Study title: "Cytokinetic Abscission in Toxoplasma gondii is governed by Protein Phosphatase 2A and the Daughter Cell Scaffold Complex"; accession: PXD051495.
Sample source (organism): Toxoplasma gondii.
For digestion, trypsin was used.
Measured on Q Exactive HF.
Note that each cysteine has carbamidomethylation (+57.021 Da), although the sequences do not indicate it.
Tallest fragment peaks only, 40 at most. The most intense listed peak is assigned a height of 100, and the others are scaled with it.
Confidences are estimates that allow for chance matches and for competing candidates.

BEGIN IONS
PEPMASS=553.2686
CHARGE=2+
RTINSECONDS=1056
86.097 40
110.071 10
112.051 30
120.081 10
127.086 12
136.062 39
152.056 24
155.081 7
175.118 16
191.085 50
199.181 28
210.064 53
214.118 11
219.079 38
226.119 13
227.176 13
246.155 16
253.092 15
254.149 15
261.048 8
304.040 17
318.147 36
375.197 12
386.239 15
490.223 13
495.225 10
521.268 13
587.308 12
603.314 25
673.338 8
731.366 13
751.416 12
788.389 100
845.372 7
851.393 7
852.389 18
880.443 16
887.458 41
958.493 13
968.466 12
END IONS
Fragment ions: 788.39 [y7] | 191.09 [a2] | 887.46 [y8] | 86.10 [imm(L/I)] | 219.08 [b2] | 318.15 [b3] | 603.31 [y5] | 246.16 [y2] | 175.12 [y1] | 254.15 [b3-64] | 490.22 [y4] | 731.37 [y6] | 521.27 [precursor-64^2] | 958.49 [y9] | 375.20 [y3] | 155.08 [b2-64]
Candidate: M(ox)AVGQLDEAR
How sure: 99%
Modified residues: oxidation on M1 | Theoretical neutral mass: 1104.5234 Da | Intensity explained: 53% | Bond coverage: 9 of 9 | Taxon: Toxoplasma gondii | Observed mass: 1104.523 Da | Order not shown by the fragments: none